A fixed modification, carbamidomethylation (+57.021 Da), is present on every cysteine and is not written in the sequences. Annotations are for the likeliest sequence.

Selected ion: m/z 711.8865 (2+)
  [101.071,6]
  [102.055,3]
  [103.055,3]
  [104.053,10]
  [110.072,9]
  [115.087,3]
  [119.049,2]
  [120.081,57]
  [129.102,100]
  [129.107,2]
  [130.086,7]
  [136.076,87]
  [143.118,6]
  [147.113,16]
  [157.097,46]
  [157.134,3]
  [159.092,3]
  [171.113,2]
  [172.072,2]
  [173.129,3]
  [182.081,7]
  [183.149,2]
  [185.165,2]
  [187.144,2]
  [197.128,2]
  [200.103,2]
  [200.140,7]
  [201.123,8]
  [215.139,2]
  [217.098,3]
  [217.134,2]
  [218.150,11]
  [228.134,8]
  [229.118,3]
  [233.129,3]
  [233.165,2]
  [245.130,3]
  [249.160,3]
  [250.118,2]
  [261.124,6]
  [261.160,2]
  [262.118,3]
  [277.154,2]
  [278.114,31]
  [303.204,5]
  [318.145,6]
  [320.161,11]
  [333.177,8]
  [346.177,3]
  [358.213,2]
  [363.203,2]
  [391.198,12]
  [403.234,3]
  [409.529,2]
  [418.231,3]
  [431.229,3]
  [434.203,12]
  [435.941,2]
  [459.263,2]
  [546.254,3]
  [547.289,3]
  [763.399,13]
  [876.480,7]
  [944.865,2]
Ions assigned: 147.11 y1, 218.15 y2, 333.18 y3, 763.40 y7, 876.48 y8, 157.10 b1, 320.16 b2, 434.20 b3, 547.29 b4, 130.09 y1-NH3, 200.14 y2-H2O, 201.12 y2-NH3, 129.10 a1, 143.12 internal-GI-CO, 171.11 internal-GI, 228.13 internal-NI, 229.12 internal-ID, 233.13 internal-PY-CO, 250.12 internal-YN-CO, 261.12 internal-PY, 278.11 internal-YN, 318.15 internal-PYG, 391.20 internal-YNI, 431.23 internal-IPYG, 546.25 internal-PYGID, 136.08 imm Y
Best match: (carb)-LYNIIPYGIDAK (0.90)
Modified residues: carbamylation on the N-terminus | Chemical formula: C67H103N15O19 | Mass error: +2.1 ppm | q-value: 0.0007 | Source protein: Serine hydroxymethyltransferase (glyA, A0ABD4QW97) | Neutral mass: 1421.758 Da | Stretches of unproven order: P6-I9

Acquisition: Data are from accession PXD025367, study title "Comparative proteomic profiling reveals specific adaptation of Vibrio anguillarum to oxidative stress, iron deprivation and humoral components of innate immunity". Derived from Vibrio anguillarum. Proteins were cut into peptides with trypsin. Spectra were acquired by HCD fragmentation; the instrument was Q Exactive.